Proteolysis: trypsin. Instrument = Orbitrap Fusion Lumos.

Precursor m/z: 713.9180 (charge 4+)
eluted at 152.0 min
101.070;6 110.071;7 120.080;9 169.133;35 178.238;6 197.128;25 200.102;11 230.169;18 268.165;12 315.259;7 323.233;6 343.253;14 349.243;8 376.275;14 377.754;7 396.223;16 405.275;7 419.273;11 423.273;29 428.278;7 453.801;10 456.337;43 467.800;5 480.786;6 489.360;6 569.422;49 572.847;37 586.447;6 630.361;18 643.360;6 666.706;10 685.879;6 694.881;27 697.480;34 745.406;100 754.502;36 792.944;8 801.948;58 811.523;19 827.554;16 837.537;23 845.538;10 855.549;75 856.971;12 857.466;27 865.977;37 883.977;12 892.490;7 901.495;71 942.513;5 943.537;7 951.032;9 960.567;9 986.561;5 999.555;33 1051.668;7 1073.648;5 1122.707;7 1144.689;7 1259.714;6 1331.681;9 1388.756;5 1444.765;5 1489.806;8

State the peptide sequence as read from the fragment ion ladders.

The precursor at m/z 713.9180 with charge 4+ has a neutral mass of 2851.643 Da.

y series, reading in from the C-terminus, initial value water plus a proton (19.018):
y1 376.275: +357.257 = K(+229.16)
y2 489.360: +113.085 = L/I
y? 845.538: +356.178 = a gap, not read here
y? 960.567: +115.029 = D
y? 1073.648: +113.081 = L/I
y? 1144.689: +71.041 = A
y? 1259.714: +115.025 = D
y? 1388.756: +129.042 = E
y? 1489.806: +101.050 = T
Last y -> MH+ (whole peptide): 1362.84 = a gap, not read here

We read the b series from the N-terminus, starting from a proton (1.007):
b1 343.253: +342.246 = L/I with the terminal +229.16
b2 456.337: +113.084 = L/I
b3 569.422: +113.085 = L/I
b4 697.480: +128.058 = Q
b5 754.502: +57.022 = G
b6 855.549: +101.047 = T
b8 1051.668: +196.119 = a gap, perhaps P + V
b9 1122.707: +71.039 = A

Between the cleavages of b 1122.707 and y 1489.806, by the precursor mass: 241.14 = a gap, perhaps L/I + Q

Together the steps give (+229.16)-LLLQGT[gap 196.119]A[gap 241.14]TEDALD[gap 356.178]LK(+229.16), with each open stretch written as its mass. L stands for leucine or isoleucine, which have the same mass.

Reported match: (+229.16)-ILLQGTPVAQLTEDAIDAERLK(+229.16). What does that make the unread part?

196.119 = PV (calculated 196.121)
241.14 = QL (calculated 241.143)
356.178 = AER (calculated 356.181)
The peptide's calculated mass is 2851.642 Da.

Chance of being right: 0.99
Annotation: 745.406 (y_11++) | 855.549 (b_6) | 901.495 (y_14++) | 801.948 (y_12++) | 569.422 (b_3) | 456.337 (b_2) | 572.847 (y_8++) | 865.977 (y_13++) | 754.502 (b_5) | 169.133 (int. PV-CO) | 697.480 (b_4) | 999.555 (y_16++) | 423.273 (y_5++) | 857.466 (y_13-NH3++) | 694.881 (y_10++) | 197.128 (int. PV) | 837.537 (b_6-H2O) | 230.169 (intact tag) | 630.361 (y_9++) | 827.554 (a_6) | 396.223 (int. PVAQ) | 376.275 (y_1) | 343.253 (b_1) | 268.165 (int. PVA) | 856.971 (y_13-H2O++) | 200.102 (int. AQ) | 845.538 (y_5) | 666.706 (y_16+++) | 960.567 (y_6) | 951.032 (y_15++) | 1489.806 (y_11) | 792.944 (y_12-H2O++) | 1051.668 (b_8) | 1122.707 (b_9) | 1144.689 (y_8) | 892.490 (y_14-H2O++) | 943.537 (y_6-NH3) | 315.259 (a_1) | 323.233 (y_3++) | 101.070 (Q immonium) | 489.360 (y_2) | 685.879 (y_10-H2O++) | 480.786 (y_6++) | 1259.714 (y_9) | 1388.756 (y_10) | 942.513 (y_15-NH3++) | 1073.648 (y_7)